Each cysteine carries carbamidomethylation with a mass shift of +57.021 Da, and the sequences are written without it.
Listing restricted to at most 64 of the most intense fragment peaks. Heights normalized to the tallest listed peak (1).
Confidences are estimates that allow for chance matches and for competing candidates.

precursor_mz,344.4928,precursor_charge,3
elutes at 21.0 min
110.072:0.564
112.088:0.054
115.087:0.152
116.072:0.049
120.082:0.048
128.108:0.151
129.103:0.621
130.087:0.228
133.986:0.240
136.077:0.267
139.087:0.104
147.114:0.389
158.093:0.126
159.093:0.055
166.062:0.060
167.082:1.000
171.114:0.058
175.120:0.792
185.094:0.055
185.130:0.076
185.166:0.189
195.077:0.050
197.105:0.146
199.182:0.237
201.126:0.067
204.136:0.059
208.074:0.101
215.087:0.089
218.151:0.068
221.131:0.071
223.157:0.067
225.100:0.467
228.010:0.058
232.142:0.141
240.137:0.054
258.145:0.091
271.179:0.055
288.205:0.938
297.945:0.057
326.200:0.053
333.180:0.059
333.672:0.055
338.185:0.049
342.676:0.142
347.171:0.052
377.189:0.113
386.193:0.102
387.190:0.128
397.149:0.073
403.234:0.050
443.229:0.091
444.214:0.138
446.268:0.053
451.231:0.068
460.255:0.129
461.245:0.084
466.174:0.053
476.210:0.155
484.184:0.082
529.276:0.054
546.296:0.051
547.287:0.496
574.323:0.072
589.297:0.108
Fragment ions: imm H (110.07), imm R-NH3 (112.09), y(1)-NH3 (158.09), y(1) (175.12), y(2)-NH3 (271.18), y(2) (288.21), y(6)-H2O 2+ (333.67), y(6) 2+ (342.68), y(7)-H2O 2+ (377.19), y(7) 2+ (386.19), internal-HSGD (397.15), y(3) (403.23), y(4)-NH3 (443.23), y(4) (460.26), y(5)-H2O (529.28), y(5) (547.29)
Top candidate: EMSHSGDLR (high, 99%)
Modified residues: none
Molecular formula: C40H66N14O16S
Explained intensity: 36%
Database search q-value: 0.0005
From protein: Inosine-5'-monophosphate dehydrogenase (A0A8R1WKZ1)
Position in protein: 479-487
Neutral mass: 1030.457 Da

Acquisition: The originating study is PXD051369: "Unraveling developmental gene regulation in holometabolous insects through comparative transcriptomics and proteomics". The sample analysed here came from Bombyx mori. Experimental condition: material: whole animal; time: egg, freshly laid (white); stage: egg. Enzyme used for proteolysis: trypsin. Fragmentation: HCD; instrument: Orbitrap Exploris 480.